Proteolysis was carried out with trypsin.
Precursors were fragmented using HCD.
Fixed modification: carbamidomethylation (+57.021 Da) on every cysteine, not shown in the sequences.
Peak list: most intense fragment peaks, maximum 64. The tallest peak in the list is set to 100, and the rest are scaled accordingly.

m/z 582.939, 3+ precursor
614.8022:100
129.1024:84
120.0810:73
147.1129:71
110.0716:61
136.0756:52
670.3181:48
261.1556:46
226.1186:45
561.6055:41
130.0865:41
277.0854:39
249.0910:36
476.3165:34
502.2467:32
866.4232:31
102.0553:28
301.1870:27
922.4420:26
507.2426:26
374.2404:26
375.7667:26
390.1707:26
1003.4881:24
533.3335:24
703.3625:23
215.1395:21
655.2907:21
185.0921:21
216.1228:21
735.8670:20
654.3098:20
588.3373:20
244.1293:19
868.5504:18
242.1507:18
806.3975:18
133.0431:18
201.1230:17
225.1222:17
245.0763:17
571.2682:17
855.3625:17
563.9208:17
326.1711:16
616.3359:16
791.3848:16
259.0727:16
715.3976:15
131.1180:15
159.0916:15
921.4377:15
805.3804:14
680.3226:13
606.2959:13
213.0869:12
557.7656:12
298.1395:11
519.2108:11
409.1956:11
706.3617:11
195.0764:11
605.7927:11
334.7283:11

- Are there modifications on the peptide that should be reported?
  Yes, it is modified: oxidation on M1.

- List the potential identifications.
  M(+15.99)ELEPQHYDVDINK (confident, 99%)

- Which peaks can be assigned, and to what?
  147.1129: y1
261.1556: y2
374.2404: y3
588.3373: y5
703.3625: y6
866.4232: y7
1003.4881: y8
502.2467: y8^2+
614.8022: y10^2+
735.8670: y12^2+
277.0854: b2
390.1707: b3
519.2108: b4
129.1024: y1-H2O
130.0865: y1-NH3
244.1293: y2-NH3
557.7656: y9-NH3^2+
605.7927: y10-H2O^2+
606.2959: y10-NH3^2+
670.3181: y11-H2O^2+
791.3848: y13-H2O^2+
213.0869: b2-CH4SO
259.0727: b2-H2O
326.1711: b3-CH4SO
680.3226: b6-CH4SO
249.0910: a2
561.6055: prec-CH4SO^3+
226.1186: PQ internal
102.0553: imm. E
110.0716: imm. H
136.0756: imm. Y

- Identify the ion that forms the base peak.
  The annotation at m/z 614.8022 is y10^2+, which stands for the last 10 residues (PQHYDVDINK), charge 2+.